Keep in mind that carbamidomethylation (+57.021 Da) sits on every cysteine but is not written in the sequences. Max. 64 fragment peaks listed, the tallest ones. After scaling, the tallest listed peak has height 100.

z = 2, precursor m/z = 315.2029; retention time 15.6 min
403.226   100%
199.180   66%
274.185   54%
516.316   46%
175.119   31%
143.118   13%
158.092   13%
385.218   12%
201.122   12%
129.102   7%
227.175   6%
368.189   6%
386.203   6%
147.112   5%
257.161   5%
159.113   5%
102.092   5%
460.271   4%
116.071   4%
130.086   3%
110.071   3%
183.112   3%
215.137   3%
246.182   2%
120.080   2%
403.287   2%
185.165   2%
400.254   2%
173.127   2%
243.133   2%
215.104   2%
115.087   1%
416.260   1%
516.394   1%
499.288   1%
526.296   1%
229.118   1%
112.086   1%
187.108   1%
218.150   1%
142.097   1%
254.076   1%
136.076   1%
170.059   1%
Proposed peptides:
1. LIAAGGK - doubtful, 35%
2. IIAAGGK - doubtful, 35%
I/L variants: identical fragment masses.
Explained peaks (first sequence): 129.102 [y1-H2O], 130.086 [y1-NH3], 147.112 [y1], 187.108 [y2-NH3], 199.180 [a2], 227.175 [b2], 386.203 [y5-NH3], 403.226 [y5], 499.288 [y6-NH3], 516.316 [y6]

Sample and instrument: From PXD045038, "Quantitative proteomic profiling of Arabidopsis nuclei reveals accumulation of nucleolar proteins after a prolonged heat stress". Source species: Arabidopsis thaliana. Sample conditions: strain: Col-0; material: seedling nuclei; time: 15-day-old seedlings; medium: MS medium with 1% sucrose; extract: nuclear protein extract. Proteins were subjected to digestion with trypsin. The measurements were made on Q Exactive Plus.